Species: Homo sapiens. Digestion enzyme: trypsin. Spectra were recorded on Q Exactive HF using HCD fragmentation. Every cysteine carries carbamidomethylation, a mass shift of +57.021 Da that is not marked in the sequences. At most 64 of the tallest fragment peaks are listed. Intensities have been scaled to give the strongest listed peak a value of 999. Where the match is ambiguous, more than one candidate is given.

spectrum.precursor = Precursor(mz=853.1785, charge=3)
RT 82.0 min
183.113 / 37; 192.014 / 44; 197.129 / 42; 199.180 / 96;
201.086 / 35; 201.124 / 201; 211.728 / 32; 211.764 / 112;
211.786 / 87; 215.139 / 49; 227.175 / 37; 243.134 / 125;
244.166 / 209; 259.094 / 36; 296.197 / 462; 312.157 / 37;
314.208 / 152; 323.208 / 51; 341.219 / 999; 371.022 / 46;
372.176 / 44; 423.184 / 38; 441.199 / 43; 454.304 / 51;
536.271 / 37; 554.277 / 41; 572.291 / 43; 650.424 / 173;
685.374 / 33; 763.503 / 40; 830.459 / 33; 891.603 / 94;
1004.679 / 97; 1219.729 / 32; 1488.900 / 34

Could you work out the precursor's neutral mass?
2556.514 Da, found by subtracting 1.00728 from the m/z and multiplying the difference by 3.

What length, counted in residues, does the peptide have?
23 residues.

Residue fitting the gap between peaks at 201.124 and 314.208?
Observed 113.084, residue mass 113.084, matched to leucine or isoleucine (L/I).

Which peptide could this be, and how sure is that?
1. LSLLEELSLAENQLLKLPVLPPK 99%

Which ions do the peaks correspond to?
183.11 = b2-H2O; 197.13 = int PV; 199.18 = int LL-CO; 201.09 = int AE; 201.12 = b2; 215.14 = int LE-CO; 227.18 = int LL; 243.13 = int LE; 244.17 = y2; 259.09 = int EE; 296.20 = b3-H2O; 314.21 = b3; 323.21 = y3-H2O; 341.22 = y3; 372.18 = int LEE; 454.30 = y4; 650.42 = y6; 685.37 = b6; 763.50 = y7; 891.60 = y8; 1004.68 = y9; 1488.90 = y13

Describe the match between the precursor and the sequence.
Taking 853.1787 as the calculated m/z, the error equals -0.2 ppm.

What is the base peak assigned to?
m/z 341.219 is due to y3, that is, the last 3 residues (PPK), charge 1+.